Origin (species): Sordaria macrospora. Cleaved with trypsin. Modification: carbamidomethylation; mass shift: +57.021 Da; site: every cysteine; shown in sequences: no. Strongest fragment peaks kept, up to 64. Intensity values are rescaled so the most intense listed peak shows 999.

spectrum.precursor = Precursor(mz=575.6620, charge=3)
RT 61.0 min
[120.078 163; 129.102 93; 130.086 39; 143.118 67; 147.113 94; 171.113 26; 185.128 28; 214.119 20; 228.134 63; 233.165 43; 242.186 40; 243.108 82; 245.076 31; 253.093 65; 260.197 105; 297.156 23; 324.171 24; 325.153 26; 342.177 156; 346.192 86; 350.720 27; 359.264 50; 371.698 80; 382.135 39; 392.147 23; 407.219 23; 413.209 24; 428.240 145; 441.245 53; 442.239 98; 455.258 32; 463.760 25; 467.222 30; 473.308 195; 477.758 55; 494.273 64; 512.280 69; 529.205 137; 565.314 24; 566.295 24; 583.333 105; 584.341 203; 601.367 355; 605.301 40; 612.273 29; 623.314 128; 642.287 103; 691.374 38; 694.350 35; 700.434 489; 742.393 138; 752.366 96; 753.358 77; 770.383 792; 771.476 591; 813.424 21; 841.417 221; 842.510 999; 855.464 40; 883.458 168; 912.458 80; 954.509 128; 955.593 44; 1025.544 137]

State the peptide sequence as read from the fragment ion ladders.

Precursor m/z 575.6620, charge 3+, neutral mass 1723.964 Da.

y series (read from the C-terminus; start 19.018, water plus a proton):
y1 147.113: +128.095 = K
y2 260.197: +113.084 = L/I
y3 359.264: +99.067 = V
y4 473.308: +114.044 = N
y5 601.367: +128.059 = Q
y6 700.434: +99.067 = V
y7 771.476: +71.042 = A
y8 842.510: +71.034 = A
y9 955.593: +113.083 = L/I
Spacing between the final y ion and MH+: 769.38 = a gap (residues unknown)

b fragments, read from the N-terminus, starting with one proton (1.007):
b2 242.186: +241.179 = a gap (could be K + L/I, in either order)
b4 494.273: +252.087 = a gap (could be D + H, in either order)
b5 623.314: +129.041 = E
b6 770.383: +147.069 = F
b7 883.458: +113.075 = L/I
b8 954.509: +71.051 = A
b9 1025.544: +71.035 = A

These steps get as far as (241.179 Da)(252.087 Da)EFLAAVQNVLK, leaving the gaps open. I and L are not distinguished.

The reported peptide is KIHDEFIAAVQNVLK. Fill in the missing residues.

Gap 241.179 -> KI (241.179)
Gap 252.087 -> HD (252.086)
Total: 1723.962 Da calculated, 1723.964 Da from the precursor.

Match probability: 0.99
Peak annotations: y1-18 = 129.102 | y1-17 = 130.086 | internal AV-28 = 143.118 | y1 = 147.113 | internal AV = 171.113 | internal IA = 185.128 | internal NV = 214.119 | internal VQ = 228.134 | b2 = 242.186 | internal QN = 243.108 | internal DE = 245.076 | internal HD = 253.093 | y2 = 260.197 | internal VQN = 342.177 | y6^2 = 350.720 | y3 = 359.264 | internal HDE = 382.135 | internal DEF = 392.147 | internal VQNV = 441.245 | b7^2 = 442.239 | internal QNVL = 455.258 | y4 = 473.308 | b8^2 = 477.758 | b4 = 494.273 | internal HDEF = 529.205 | y5-17 = 584.341 | y5 = 601.367 | b5-18 = 605.301 | b5 = 623.314 | y6 = 700.434 | y13^2 = 742.393 | b6-18 = 752.366 | b6-17 = 753.358 | b6 = 770.383 | y7 = 771.476 | y8 = 842.510 | b7 = 883.458 | b8 = 954.509 | y9 = 955.593 | b9 = 1025.544